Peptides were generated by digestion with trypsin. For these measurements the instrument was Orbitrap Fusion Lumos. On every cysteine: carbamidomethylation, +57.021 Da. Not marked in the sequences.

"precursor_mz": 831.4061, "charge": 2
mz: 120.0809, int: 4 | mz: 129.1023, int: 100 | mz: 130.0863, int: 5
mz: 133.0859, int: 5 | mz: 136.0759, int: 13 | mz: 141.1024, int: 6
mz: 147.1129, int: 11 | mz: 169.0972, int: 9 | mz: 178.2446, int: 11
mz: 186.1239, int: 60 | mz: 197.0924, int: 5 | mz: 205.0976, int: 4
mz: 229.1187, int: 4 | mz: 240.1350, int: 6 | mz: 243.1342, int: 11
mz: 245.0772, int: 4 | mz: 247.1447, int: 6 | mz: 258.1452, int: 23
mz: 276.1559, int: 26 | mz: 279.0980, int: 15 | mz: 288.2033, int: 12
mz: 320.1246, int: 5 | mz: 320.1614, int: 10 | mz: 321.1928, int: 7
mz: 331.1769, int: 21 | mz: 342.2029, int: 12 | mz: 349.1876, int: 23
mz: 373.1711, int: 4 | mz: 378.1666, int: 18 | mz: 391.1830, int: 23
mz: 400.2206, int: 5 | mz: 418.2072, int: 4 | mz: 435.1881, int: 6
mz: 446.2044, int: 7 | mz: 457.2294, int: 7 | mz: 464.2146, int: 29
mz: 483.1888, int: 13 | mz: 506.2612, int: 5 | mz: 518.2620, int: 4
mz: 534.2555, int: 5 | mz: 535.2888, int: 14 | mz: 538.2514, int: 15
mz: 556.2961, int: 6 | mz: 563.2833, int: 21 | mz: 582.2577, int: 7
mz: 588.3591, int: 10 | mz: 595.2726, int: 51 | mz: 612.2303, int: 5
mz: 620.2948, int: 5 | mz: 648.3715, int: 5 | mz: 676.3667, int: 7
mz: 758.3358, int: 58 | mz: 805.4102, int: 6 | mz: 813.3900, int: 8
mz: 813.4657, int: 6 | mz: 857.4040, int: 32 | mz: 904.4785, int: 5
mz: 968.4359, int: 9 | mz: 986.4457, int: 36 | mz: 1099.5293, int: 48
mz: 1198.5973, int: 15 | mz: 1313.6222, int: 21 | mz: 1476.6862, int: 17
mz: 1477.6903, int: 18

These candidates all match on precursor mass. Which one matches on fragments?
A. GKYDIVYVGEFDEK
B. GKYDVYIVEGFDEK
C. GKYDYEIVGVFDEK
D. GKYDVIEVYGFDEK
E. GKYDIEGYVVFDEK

D, peptide GKYDVIEVYGFDEK. Matching the b and y ions to the spectrum gives 12 for A, 13 for B, 11 for C, 19 for D and 10 for E.

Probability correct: 99%
Fragment matches:
120.08	immonium F
129.10	y1-H2O
130.09	y1-NH3
136.08	immonium Y
147.11	y1
169.10	b2-NH3
186.12	b2
205.10	internal GF
229.12	internal EV
243.13	internal IE
245.08	internal DE
258.15	y2-H2O
276.16	y2
279.10	internal YD
320.12	internal GFD
320.16	internal VYG
321.19	a3
331.18	b3-H2O
342.20	internal VIE
349.19	b3
373.17	y3-H2O
378.17	internal YDV
391.18	y3
446.20	b4-H2O
457.23	internal DVIE
464.21	b4
483.19	internal YGFD
506.26	internal KYDV
535.29	a5
538.25	y4
563.28	b5
595.27	y5
648.37	a6
676.37	b6
758.34	y6
805.41	b7
857.40	y7
904.48	b8
968.44	y8-H2O
986.45	y8
1099.53	y9
1198.60	y10
1313.62	y11
1476.69	y12
1477.69	y12 M+1